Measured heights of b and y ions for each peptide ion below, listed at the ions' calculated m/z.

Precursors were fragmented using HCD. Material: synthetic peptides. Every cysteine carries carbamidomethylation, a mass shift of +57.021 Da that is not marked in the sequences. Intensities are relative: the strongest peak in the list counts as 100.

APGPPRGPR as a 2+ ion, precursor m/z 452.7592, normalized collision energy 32
[736.421, 19] "y(7)+", [730.399, 7] "b(8)+"
[679.400, 17] "y(6)+", [633.347, 4] "b(7)+"
[582.347, 5] "y(5)+", [417.241, 100] "y(8)++"
[368.714, 33] "y(7)++", [340.204, 40] "y(6)++"
[329.193, 10] "y(3)+", [323.171, 6] "b(4)+"
[226.119, 4] "b(3)+", [175.119, 25] "y(1)+"
[169.097, 14] "b(2)+"

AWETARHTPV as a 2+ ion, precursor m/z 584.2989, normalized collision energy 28
[953.459, 65] "b(8)+", [910.474, 62] "y(8)+"
[852.411, 15] "b(7)+", [781.432, 26] "y(7)+"
[715.352, 8] "b(6)+", [680.384, 7] "y(6)+"
[609.347, 3] "y(5)+", [548.780, 11] "y(9)++"
[525.759, 4] "b(9)++", [477.233, 25] "b(8)++"
[455.741, 8] "y(8)++", [426.709, 7] "b(7)++"
[391.219, 3] "y(7)++", [387.166, 4] "b(3)+"
[316.187, 8] "y(3)+", [258.124, 28] "b(2)+"
[215.139, 100] "y(2)+"

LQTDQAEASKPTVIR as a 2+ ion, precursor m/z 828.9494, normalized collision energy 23
[1415.749, 20] "y(13)+", [1314.701, 12] "y(12)+"
[1199.674, 22] "y(11)+", [1072.527, 29] "b(10)+"
[1071.616, 38] "y(10)+", [1000.579, 39] "y(9)+"
[944.432, 13] "b(9)+", [871.536, 50] "y(8)+"
[857.400, 18] "b(8)+", [800.499, 39] "y(7)+"
[786.363, 24] "b(7)+", [772.407, 18] "y(14)++"
[713.467, 23] "y(6)+", [708.378, 93] "y(13)++"
[657.854, 18] "y(12)++", [657.320, 20] "b(6)+"
[600.341, 45] "y(11)++", [586.283, 14] "b(5)+"
[585.372, 100] "y(5)+", [458.225, 18] "b(4)+"
[288.203, 5] "y(2)+", [242.150, 31] "b(2)+"
[175.119, 20] "y(1)+"

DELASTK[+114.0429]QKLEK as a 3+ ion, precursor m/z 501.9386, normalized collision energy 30
[1146.648, 1] "y(9)+", [1075.611, 7] "y(8)+"
[988.579, 4] "y(7)+", [887.531, 5] "y(6)+"
[694.891, 3] "y(11)++", [645.393, 6] "y(5)+"
[630.370, 97] "y(10)++", [573.828, 100] "y(9)++"
[538.309, 55] "y(8)++", [517.334, 3] "y(4)+"
[494.793, 15] "y(7)++", [444.269, 5] "y(6)++"
[429.198, 1] "b(4)+", [389.239, 5] "y(3)+"
[358.161, 10] "b(3)+", [276.155, 6] "y(2)+"
[245.077, 60] "b(2)+", [147.113, 12] "y(1)+"

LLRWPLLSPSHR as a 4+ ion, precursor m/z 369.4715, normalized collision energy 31
[809.463, 4] "y(7)+", [779.493, 13] "b(6)+"
[696.379, 28] "y(6)+", [666.409, 36] "b(5)+"
[583.295, 65] "y(5)+", [569.356, 17] "b(4)+"
[496.263, 100] "y(4)+", [453.761, 1] "y(8)++"
[399.210, 39] "y(3)+", [390.250, 2] "b(6)++"
[383.277, 26] "b(3)+", [348.693, 2] "y(6)++"
[333.708, 10] "b(5)++", [312.178, 14] "y(2)+"
[302.843, 2] "y(8)+++", [292.151, 19] "y(5)++"
[285.182, 4] "b(4)++", [248.635, 57] "y(4)++"
[227.175, 9] "b(2)+", [200.109, 1] "y(3)++"
[175.119, 27] "y(1)+", [156.593, 2] "y(2)++"

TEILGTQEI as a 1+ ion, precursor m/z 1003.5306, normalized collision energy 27
[872.436, 32] "b(8)+", [660.356, 41] "y(6)+"
[615.335, 26] "b(6)+", [457.266, 24] "b(4)+"
[389.203, 23] "y(3)+", [344.182, 100] "b(3)+"
[231.098, 48] "b(2)+", [132.102, 17] "y(1)+"

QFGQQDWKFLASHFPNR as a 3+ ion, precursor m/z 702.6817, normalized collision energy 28
[1088.564, 32] "y(9)+", [989.490, 27] "y(16)++"
[941.495, 32] "y(8)+", [915.955, 100] "y(15)++"
[887.445, 9] "y(14)++", [828.411, 59] "y(7)+"
[823.415, 36] "y(13)++", [759.386, 32] "y(12)++"
[757.374, 50] "y(6)+", [701.873, 45] "y(11)++"
[670.342, 32] "y(5)+", [608.833, 9] "y(10)++"
[544.785, 27] "y(9)++", [533.283, 55] "y(4)+"
[414.709, 18] "y(7)++", [386.215, 59] "y(3)+"
[379.191, 23] "y(6)++", [335.675, 23] "y(5)++"
[333.156, 18] "b(3)+", [276.134, 18] "b(2)+"
[175.119, 9] "y(1)+"

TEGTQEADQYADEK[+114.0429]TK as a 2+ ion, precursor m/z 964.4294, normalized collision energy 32
[1697.761, 7] "y(14)+", [1539.692, 10] "y(12)+"
[1411.634, 65] "y(11)+", [1282.591, 100] "y(10)+"
[1211.554, 83] "y(9)+", [1096.527, 46] "y(8)+"
[968.468, 84] "y(7)+", [849.384, 9] "y(14)++"
[832.332, 11] "b(8)+", [805.405, 82] "y(6)+"
[734.368, 51] "y(5)+", [717.305, 7] "b(7)+"
[646.268, 9] "b(6)+", [619.341, 55] "y(4)+"
[517.225, 11] "b(5)+", [490.298, 39] "y(3)+"
[389.167, 16] "b(4)+", [288.119, 26] "b(3)+"
[248.160, 27] "y(2)+", [231.098, 48] "b(2)+"
[147.113, 9] "y(1)+"

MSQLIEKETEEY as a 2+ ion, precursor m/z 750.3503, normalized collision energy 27
[1368.653, 12] "y(11)+", [1318.620, 27] "b(11)+"
[1281.621, 7] "y(10)+", [1189.577, 51] "b(10)+"
[1153.562, 54] "y(9)+", [1060.534, 28] "b(9)+"
[1040.478, 100] "y(8)+", [959.487, 29] "b(8)+"
[927.394, 100] "y(7)+", [830.444, 4] "b(7)+"
[798.352, 42] "y(6)+", [702.349, 21] "b(6)+"
[684.830, 2] "y(11)++", [670.257, 3] "y(5)+"
[659.813, 13] "b(11)++", [641.314, 4] "y(10)++"
[595.292, 14] "b(10)++", [577.285, 3] "y(9)++"
[573.307, 37] "b(5)+", [541.214, 6] "y(4)+"
[530.771, 6] "b(9)++", [480.247, 2] "b(8)++"
[460.222, 98] "b(4)+", [440.166, 7] "y(3)+"
[347.138, 92] "b(3)+", [311.124, 22] "y(2)+"
[219.080, 18] "b(2)+", [182.081, 83] "y(1)+"

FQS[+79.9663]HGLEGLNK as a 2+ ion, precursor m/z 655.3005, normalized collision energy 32
[1163.488, 7] "b(10)+", [1049.445, 16] "b(9)+"
[1034.467, 24] "y(9)+", [867.468, 54] "y(8)+"
[750.297, 9] "b(6)+", [730.409, 74] "y(7)+"
[673.388, 16] "y(6)+", [560.304, 31] "y(5)+"
[517.737, 11] "y(9)++", [443.133, 9] "b(3)+"
[434.238, 21] "y(8)++", [431.261, 69] "y(4)+"
[374.240, 12] "y(3)+", [276.134, 29] "b(2)+"
[261.156, 100] "y(2)+", [147.113, 53] "y(1)+"

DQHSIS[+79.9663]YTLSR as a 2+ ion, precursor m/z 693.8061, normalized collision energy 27
[1143.519, 13] "y(9)+", [1012.377, 14] "b(8)+"
[1006.461, 27] "y(8)+", [806.344, 17] "y(6)+"
[639.346, 21] "y(5)+", [581.268, 16] "b(5)+"
[572.263, 100] "y(9)++", [506.692, 6] "b(8)++"
[476.283, 12] "y(4)+", [468.184, 22] "b(4)+"
[381.152, 57] "b(3)+", [375.235, 9] "y(3)+"
[262.151, 12] "y(2)+", [244.093, 11] "b(2)+"
[175.119, 9] "y(1)+"